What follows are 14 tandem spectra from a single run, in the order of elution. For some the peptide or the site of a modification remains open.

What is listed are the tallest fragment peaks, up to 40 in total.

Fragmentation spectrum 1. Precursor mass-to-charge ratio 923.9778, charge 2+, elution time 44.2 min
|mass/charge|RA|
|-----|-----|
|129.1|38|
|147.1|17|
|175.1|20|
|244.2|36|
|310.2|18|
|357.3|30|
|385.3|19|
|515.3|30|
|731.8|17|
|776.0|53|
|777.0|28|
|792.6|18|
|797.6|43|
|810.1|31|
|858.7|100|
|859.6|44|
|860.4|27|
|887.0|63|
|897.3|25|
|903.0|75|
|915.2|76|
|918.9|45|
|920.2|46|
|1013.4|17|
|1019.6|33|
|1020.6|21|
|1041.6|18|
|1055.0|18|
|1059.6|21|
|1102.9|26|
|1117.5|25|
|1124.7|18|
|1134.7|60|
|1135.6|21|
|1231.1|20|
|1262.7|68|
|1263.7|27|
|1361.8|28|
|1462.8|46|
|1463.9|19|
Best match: MPGVTVKDVNQQEFVR
P(correct): 0.99
Modified residues: none | Share of listed intensity explained: 48% | Species: Homo sapiens | Order not shown by the fragments: G3-V4, V9-N10, Q11-V15
Peak labels: 175.1 (y1), 357.3 (a4), 385.3 (b4), 731.8 (y12^2), 810.1 (y14^2), 858.7 (y15^2), 915.2 (p-H2O^2), 1019.6 (y8), 1020.6 (y8 M+1), 1041.6 (b10), 1117.5 (y9-NH3), 1134.7 (y9), 1135.6 (y9 M+1), 1262.7 (y10), 1263.7 (y10 M+1), 1361.8 (y11), 1462.8 (y12), 1463.9 (y12 M+1)

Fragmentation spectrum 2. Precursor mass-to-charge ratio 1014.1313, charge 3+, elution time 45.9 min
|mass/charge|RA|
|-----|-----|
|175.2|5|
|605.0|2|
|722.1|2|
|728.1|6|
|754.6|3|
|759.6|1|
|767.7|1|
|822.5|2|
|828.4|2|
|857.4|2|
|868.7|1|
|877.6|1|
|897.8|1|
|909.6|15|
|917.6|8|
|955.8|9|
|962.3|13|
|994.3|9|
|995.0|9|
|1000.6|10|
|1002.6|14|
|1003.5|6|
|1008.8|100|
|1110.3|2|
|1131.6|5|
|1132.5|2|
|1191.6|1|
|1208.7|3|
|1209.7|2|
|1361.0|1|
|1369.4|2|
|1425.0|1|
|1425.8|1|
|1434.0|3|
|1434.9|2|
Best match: SLDNEWDRDYGRPLDEQESQFRER
P(correct): 0.90
Modified residues: none | Share of listed intensity explained: 20% | Species: Homo sapiens | Order not shown by the fragments: S1-D3, N4-E5, W6-D9, Y10-R12, P13-D15, E16-E18, S19-E23
Peak labels: 175.2 (y1), 754.6 (b12^2), 822.5 (y6), 828.4 (y19^3), 909.6 (y21^3), 955.8 (y15^2), 1131.6 (b9), 1132.5 (b9 M+1), 1208.7 (y9), 1209.7 (y9 M+1), 1434.0 (b23^2)

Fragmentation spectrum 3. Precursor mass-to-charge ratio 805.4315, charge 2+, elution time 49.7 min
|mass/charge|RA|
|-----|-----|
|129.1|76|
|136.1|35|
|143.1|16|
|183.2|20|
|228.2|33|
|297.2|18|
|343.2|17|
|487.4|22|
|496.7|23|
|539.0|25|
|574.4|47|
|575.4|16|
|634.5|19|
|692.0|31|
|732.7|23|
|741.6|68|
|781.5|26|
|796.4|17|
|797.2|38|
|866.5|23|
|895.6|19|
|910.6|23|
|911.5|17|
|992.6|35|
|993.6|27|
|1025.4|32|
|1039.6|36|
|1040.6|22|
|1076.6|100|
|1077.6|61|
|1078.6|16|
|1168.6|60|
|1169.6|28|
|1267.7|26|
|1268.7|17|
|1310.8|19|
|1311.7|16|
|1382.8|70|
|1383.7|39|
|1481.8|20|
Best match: KVDVEEEFFALRK
P(correct): 0.99
Modified residues: none | Share of listed intensity explained: 54% | Species: Homo sapiens | Order not shown by the fragments: A10-K13
Peak labels: 129.1 (y1-H2O), 228.2 (b2), 343.2 (b3), 487.4 (y4), 634.5 (y5), 692.0 (y11^2), 732.7 (b12^2 or y12-H2O^2), 741.6 (y12^2), 781.5 (y6), 796.4 (p-H2O^2), 910.6 (y7), 911.5 (y7 M+1), 1039.6 (y8), 1040.6 (y8 M+1), 1168.6 (y9), 1169.6 (y9 M+1), 1267.7 (y10), 1268.7 (y10 M+1), 1382.8 (y11), 1383.7 (y11 M+1), 1481.8 (y12)

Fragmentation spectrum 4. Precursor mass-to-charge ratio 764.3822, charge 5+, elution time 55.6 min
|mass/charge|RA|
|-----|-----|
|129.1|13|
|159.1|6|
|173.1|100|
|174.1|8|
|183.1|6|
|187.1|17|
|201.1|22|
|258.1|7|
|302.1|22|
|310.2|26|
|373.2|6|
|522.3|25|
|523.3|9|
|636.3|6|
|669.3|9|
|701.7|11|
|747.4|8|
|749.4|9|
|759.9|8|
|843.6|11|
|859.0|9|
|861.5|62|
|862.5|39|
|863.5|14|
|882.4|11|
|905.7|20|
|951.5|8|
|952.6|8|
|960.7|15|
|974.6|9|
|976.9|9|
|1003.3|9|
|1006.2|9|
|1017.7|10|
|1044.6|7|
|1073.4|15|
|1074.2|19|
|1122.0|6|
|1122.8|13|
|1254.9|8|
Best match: SLGEDVSDSGTSKPSKPLLFSSASSQNHIPIEPDYK
P(correct): 0.90
Modified residues: none | Share of listed intensity explained: 62% | Species: Homo sapiens | Order not shown by the fragments: S1-L2, E4-D8, G10-K16, P17-L19, F20-S21, S22-H28, P30-E32, P33-D34, Y35-K36
Peak labels: 129.1 (y1-H2O), 173.1 (a2), 183.1 (b2-H2O), 201.1 (b2), 258.1 (b3), 310.2 (y2), 522.3 (y4), 523.3 (y4 M+1), 747.4 (y6-NH3), 843.6 (y15^2), 861.5 (y7), 862.5 (y7 M+1), 960.7 (y17^2), 974.6 (y8), 976.9 (y27^3), 1006.2 (y28^3), 1073.4 (y19^2 or y30^3), 1122.0 (y20^2)

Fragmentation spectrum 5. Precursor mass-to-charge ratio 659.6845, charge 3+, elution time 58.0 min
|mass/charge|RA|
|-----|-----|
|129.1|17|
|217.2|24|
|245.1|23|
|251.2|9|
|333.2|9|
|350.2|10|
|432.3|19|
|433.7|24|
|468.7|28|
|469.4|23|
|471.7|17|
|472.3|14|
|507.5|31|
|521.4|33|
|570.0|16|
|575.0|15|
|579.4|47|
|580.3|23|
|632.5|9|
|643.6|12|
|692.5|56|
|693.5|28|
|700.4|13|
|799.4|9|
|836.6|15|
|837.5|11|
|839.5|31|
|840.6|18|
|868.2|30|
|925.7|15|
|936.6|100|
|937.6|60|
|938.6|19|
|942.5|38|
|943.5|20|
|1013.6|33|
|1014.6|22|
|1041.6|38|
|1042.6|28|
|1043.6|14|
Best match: KNPREEGMVPFIFVGTR
P(correct): 0.99
Modified residues: none | Share of listed intensity explained: 68% | Species: Homo sapiens | Order not shown by the fragments: K1-N2, P3-M8, G15-R17
Peak labels: 333.2 (y3), 432.3 (y4), 468.7 (y8^2), 471.7 (b8^2), 521.4 (b9^2), 570.0 (b10^2), 575.0 (y10-H2O^2), 579.4 (y5), 580.3 (y5 M+1), 643.6 (b11^2), 692.5 (y6), 693.5 (y6 M+1), 700.4 (b12^2), 839.5 (y7), 840.6 (y7 M+1), 868.2 (y15^2), 936.6 (y8), 937.6 (y8 M+1), 942.5 (b8), 943.5 (b8 M+1), 1041.6 (b9), 1042.6 (b9 M+1)

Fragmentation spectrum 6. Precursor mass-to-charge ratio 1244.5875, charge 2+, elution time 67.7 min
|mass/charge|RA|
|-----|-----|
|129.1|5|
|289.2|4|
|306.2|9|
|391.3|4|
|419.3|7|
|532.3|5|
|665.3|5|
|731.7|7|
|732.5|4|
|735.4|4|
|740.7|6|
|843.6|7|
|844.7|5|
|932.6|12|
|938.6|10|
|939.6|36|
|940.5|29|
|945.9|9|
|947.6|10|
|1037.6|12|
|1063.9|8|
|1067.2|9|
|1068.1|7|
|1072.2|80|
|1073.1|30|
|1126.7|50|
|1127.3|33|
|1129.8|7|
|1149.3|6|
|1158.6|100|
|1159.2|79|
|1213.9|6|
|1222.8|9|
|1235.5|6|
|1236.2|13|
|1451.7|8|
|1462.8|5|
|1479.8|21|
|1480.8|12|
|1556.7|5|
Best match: TVLAIRYDAFGEDSSSAMGVENR
P(correct): 0.60
Other candidates: something else (0.40)
Peak labels: 289.2 (y2), 932.6 (b8), 1037.6 (y10), 1451.7 (b13), 1556.7 (y15)

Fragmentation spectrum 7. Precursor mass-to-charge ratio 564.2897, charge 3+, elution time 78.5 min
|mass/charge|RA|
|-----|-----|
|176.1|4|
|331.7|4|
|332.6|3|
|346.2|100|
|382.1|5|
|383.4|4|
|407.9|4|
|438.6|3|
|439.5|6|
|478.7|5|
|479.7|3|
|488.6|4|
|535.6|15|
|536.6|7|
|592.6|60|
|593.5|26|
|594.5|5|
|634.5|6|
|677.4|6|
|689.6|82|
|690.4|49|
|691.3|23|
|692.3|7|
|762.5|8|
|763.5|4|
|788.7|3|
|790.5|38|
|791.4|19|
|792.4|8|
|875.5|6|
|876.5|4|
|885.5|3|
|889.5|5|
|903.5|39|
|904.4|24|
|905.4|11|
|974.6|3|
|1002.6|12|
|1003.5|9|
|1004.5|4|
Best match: LECELEALVGRMEAK
P(correct): 0.98
Modified residues: none | Share of listed intensity explained: 37% | Species: Homo sapiens | Order not shown by the fragments: L1-C3, E4-E6, V9-G10, R11-K15
Peak labels: 346.2 (b3), 634.5 (y5), 790.5 (y7), 791.4 (y7 M+1), 885.5 (y8-H2O), 903.5 (y8), 904.4 (y8 M+1), 974.6 (y9)

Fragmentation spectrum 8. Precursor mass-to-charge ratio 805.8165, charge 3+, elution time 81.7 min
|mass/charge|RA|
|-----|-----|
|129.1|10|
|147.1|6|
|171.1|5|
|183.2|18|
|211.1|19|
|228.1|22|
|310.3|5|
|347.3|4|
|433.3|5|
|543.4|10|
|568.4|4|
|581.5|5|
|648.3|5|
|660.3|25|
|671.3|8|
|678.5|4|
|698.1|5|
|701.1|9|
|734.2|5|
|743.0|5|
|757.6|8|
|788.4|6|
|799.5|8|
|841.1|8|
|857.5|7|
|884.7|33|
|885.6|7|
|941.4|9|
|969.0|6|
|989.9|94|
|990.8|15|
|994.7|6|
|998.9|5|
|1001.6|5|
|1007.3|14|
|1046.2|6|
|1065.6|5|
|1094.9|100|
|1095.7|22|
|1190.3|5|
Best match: VQPLPISTIIRGPTLGASAPVTVK
P(correct): 0.90
Modified residues: none | Share of listed intensity explained: 66% | Species: Homo sapiens | Order not shown by the fragments: V1-Q2, T8-I9, I10-A19, P20-V21, T22-V23
Peak labels: 129.1 (y1-H2O), 147.1 (y1), 211.1 (b2-NH3), 228.1 (b2), 347.3 (y3), 543.4 (y5), 648.3 (b6), 660.3 (y20^3), 698.1 (y21^3), 734.2 (y15^2), 841.1 (y17^2), 884.7 (y18^2), 941.4 (y19^2), 989.9 (y20^2), 1046.2 (y21^2), 1094.9 (y22^2)

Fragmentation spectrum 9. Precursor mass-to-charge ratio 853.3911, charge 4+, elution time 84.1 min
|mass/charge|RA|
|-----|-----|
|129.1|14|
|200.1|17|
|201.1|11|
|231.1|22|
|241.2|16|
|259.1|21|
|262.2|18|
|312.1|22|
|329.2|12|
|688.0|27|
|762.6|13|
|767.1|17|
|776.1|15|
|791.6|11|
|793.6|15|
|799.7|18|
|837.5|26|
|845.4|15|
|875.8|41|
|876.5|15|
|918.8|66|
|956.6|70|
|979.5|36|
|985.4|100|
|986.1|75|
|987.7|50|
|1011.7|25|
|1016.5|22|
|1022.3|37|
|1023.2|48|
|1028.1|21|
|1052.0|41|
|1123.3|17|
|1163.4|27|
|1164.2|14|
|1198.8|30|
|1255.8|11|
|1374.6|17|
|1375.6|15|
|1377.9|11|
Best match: EEAQSLEDLAGFKELFQTPDHTEESTTDDK
P(correct): 0.90
Modified residues: none | Share of listed intensity explained: 57% | Species: Homo sapiens | Order not shown by the fragments: E7-D8, G11-T18, P19-D28, D29-K30
Peak labels: 129.1 (y1-H2O), 231.1 (a2), 241.2 (b2-H2O), 259.1 (b2), 262.2 (y2), 312.1 (b3-H2O), 688.0 (y12^2), 776.1 (y20^3), 799.7 (y21^3), 837.5 (y22^3), 875.8 (y15^2 or y23^3), 918.8 (y24^3), 956.6 (y25^3), 985.4 (y26^3), 1028.1 (y27^3), 1052.0 (y28^3 or y18-H2O^2), 1163.4 (y20^2), 1198.8 (y21^2), 1374.6 (y12), 1375.6 (y12 M+1)

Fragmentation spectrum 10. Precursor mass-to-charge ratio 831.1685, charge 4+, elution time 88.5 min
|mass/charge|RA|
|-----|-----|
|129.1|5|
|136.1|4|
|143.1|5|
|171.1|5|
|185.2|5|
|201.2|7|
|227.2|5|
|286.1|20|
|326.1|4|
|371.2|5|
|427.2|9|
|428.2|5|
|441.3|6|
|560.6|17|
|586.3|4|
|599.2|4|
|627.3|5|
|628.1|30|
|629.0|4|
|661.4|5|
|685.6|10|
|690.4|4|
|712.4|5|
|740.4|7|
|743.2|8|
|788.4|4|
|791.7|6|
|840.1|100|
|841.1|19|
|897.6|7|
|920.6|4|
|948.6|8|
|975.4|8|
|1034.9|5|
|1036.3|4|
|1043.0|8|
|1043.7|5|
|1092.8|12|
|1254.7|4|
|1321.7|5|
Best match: GLDIPEVDWIVQYDPPDDPKEYIHRVGR
P(correct): 0.90
Modified residues: none | Share of listed intensity explained: 62% | Species: Homo sapiens | Order not shown by the fragments: G1-L2, P5-I10, Q12-Y13, P16-D17, P19-R28
Peak labels: 136.1 (Imm-Y), 143.1 (a2), 171.1 (b2), 286.1 (b3), 371.2 (a4), 560.6 (y14^3), 628.1 (y10^2), 685.6 (y11^2), 791.7 (y13^2), 840.1 (y14^2), 897.6 (y15^2), 975.4 (y24^3), 1043.0 (y17^2), 1092.8 (y18^2), 1254.7 (y10)

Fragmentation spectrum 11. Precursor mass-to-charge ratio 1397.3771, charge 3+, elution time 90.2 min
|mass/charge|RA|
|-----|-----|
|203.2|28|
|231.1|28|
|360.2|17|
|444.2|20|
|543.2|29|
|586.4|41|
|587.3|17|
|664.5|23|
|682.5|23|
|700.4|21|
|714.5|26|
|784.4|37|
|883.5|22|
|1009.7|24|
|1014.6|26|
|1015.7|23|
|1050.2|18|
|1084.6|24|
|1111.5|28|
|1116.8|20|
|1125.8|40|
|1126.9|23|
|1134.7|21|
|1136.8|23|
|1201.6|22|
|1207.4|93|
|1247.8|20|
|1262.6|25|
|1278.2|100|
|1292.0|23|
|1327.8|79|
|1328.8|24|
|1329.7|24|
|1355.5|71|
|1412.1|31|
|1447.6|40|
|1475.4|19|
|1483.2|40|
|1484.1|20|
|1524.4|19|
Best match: VMEPDPNSENIAAISQSSVGSDLFVFKPSEPRPLYIQK
P(correct): 0.90
Modified residues: none | Share of listed intensity explained: 52% | Species: Homo sapiens | Order not shown by the fragments: V1-M2, P4-D5, P6-N7, S8-I11, S15-Q16, S17-V19, G20-K27, P28-S29, P31-P33, L34-K38
Peak labels: 203.2 (a2), 231.1 (b2), 360.2 (b3), 664.5 (y5), 1014.6 (y8), 1111.5 (y19^2), 1125.8 (y9-H2O), 1126.9 (y9-H2O M+1), 1136.8 (y31^3), 1207.4 (y33^3), 1247.8 (y22^2), 1327.8 (y11), 1328.8 (y11 M+1), 1355.5 (y24^2), 1412.1 (y25^2), 1447.6 (y26^2), 1483.2 (y27^2), 1524.4 (b29^2)

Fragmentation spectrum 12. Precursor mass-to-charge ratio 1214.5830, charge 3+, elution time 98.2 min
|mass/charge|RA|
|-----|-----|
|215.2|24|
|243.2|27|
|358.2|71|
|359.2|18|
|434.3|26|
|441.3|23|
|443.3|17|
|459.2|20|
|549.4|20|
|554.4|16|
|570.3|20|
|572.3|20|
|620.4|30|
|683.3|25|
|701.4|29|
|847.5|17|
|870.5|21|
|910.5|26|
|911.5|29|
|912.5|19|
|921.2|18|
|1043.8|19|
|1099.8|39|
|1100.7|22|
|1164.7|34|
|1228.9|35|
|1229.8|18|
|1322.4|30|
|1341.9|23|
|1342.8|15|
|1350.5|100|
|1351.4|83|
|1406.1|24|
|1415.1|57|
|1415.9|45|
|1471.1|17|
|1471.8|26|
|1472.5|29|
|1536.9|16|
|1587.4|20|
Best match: IEDLTELEGWEELEDNEKEQITQHIADLSSK
P(correct): 0.90
Modified residues: none | Share of listed intensity explained: 52% | Species: Homo sapiens | Order not shown by the fragments: I1-E2, L4-T5, G9-W10, E11-D15, N16-Q23, H24-I25, L28-K31
Peak labels: 215.2 (a2), 243.2 (b2), 358.2 (b3), 359.2 (b3 M+1), 434.3 (y4), 443.3 (a4), 549.4 (y5), 554.4 (b5-H2O), 572.3 (b5), 620.4 (y6), 683.3 (b6-H2O), 701.4 (b6), 870.5 (y8), 921.2 (y16^2), 1099.8 (y19^2 or y10), 1228.9 (y21^2), 1350.5 (y23^2), 1415.1 (y24^2), 1471.1 (y25^2)

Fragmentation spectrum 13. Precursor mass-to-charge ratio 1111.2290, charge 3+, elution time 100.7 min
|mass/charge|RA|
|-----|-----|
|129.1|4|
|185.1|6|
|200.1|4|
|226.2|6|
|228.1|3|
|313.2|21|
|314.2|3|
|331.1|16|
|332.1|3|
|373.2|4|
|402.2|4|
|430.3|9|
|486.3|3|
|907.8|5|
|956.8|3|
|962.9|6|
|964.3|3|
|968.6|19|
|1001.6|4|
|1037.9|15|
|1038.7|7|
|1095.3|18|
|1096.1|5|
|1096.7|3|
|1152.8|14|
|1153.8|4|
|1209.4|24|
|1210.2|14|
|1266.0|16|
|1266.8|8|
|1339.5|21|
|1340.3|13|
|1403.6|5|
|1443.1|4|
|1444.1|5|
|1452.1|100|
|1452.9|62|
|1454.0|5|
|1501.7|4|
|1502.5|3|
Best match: TTQVPQFILDDFIQNDRAAECNIVVTQPR
P(correct): 0.90
Modified residues: none | Share of listed intensity explained: 61% | Species: Homo sapiens | Order not shown by the fragments: T1-Q3, Q14-R29
Peak labels: 185.1 (b2-H2O), 313.2 (b3-H2O), 331.1 (b3), 430.3 (b4), 907.8 (y16^2), 964.3 (y17^2), 968.6 (y25^3), 1037.9 (y18^2), 1095.3 (y19^2), 1152.8 (y20^2), 1209.4 (y21^2), 1266.0 (y22^2), 1339.5 (y23^2), 1403.6 (y24^2), 1452.1 (y25^2)

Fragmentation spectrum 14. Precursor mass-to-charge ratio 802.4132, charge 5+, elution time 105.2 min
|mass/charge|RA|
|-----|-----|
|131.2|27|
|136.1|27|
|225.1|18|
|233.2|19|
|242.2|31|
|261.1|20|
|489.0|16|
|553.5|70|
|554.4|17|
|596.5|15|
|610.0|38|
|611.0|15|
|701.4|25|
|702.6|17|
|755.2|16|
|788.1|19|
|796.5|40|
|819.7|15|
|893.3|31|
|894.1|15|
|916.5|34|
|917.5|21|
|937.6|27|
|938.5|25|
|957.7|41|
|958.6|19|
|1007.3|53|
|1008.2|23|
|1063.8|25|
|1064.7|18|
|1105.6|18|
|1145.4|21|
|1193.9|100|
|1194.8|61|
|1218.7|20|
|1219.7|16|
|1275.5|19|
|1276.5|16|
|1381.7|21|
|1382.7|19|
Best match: LQPGQVLHMVNELYPYIVEFEEEAKNPGLETHRK
P(correct): 0.90
Modified residues: none | Share of listed intensity explained: 43% | Species: Homo sapiens | Order not shown by the fragments: L1-Q2, P3-L13, E22-N26, P27-K34
Peak labels: 136.1 (Imm-Y), 225.1 (b2-NH3), 242.2 (b2), 755.2 (y13^2), 796.5 (y20^3), 819.7 (y14^2), 893.3 (y15^2), 937.6 (y8), 957.7 (y16^2), 1007.3 (y17^2), 1063.8 (y18^2), 1145.4 (y19^2), 1193.9 (y20^2), 1275.5 (y21^2)

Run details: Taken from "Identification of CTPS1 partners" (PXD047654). Material from Homo sapiens was analysed. Sample details: strain: HEK293T; material: cells; extract: GFP-Trap immunoprecipitate, on-bead tryptic digest. The protease here was trypsin. For these measurements the instrument was Orbitrap Fusion and fragmentation was done by HCD. Low-resolution MS/MS; allow 0.5 m/z on fragment masses.